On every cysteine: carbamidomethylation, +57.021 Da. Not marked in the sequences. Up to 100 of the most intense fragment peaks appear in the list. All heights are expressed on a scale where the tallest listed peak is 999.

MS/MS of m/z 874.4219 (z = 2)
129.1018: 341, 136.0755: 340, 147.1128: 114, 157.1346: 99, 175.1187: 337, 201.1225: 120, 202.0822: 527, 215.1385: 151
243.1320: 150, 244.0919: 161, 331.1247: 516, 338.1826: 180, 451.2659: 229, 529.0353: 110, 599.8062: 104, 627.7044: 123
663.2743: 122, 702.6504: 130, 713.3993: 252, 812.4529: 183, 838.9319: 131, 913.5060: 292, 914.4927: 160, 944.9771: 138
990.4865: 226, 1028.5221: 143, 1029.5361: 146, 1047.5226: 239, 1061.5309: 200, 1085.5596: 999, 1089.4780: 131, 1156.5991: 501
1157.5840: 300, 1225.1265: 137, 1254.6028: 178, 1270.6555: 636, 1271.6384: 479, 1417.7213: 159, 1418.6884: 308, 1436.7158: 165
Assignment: SNEFNAGDTVYVIYR
Chance of being right: 0.99
Formula: C78H114N20O26; Calculated mass: 1746.8213 Da; Error: +4.5 ppm; Intensity explained: 54%; Bond coverage: 10 of 14; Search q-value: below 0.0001; Measured neutral mass: 1746.829 Da; Residues whose order the peaks leave open: S1-N2, G7-D8, T9-V10, Y11-V12
Assignments: 136.08 = Y immonium; 175.12 = y(1)+; 201.12 = internal TV; 202.08 = b(2)+; 244.09 = internal NE; 331.12 = b(3)+; 338.18 = y(2)+; 451.27 = y(3)+; 663.27 = b(6)+; 713.40 = y(5)+; 913.51 = y(7)+; 1085.56 = y(9)+; 1156.60 = y(10)+; 1270.66 = y(11)+; 1417.72 = y(12)+

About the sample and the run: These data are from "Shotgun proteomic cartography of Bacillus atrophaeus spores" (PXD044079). The sample is from Bacillus atrophaeus ATCC 9372. The sample: strain: ATCC 9372; material: spores; extract: SDS-PAGE single band, trypsin digest. Digested with trypsin. For these measurements the instrument was Q Exactive HF.